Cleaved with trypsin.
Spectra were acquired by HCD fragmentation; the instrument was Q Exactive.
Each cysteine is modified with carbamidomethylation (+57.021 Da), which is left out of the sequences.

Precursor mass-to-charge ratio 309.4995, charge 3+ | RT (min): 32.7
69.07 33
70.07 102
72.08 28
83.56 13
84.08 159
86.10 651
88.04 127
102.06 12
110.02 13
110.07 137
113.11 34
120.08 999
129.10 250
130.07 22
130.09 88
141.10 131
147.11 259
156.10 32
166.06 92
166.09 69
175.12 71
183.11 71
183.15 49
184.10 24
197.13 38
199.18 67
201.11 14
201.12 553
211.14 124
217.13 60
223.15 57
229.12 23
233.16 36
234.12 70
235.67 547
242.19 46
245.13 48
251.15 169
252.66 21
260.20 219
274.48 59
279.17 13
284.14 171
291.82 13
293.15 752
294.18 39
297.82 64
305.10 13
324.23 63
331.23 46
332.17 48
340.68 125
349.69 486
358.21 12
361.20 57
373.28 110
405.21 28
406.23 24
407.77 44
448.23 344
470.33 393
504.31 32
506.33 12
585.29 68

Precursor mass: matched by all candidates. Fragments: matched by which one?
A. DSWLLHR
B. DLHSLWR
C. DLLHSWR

C, peptide DLLHSWR. Ion matches (b and y): 2 for A, 5 for B and 8 for C.

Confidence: very strong, 99%
Ions assigned: 86.10 -> immonium L/I, 88.04 -> a1+, 110.07 -> immonium H, 175.12 -> y1+, 201.12 -> a2+, 223.15 -> int(LH-CO), 229.12 -> b2+, 251.15 -> int(LH), 284.14 -> y4-H2O++, 293.15 -> y4++, 340.68 -> y5-H2O++, 349.69 -> y5++, 361.20 -> y2+, 406.23 -> y6++, 448.23 -> y3+, 585.29 -> y4+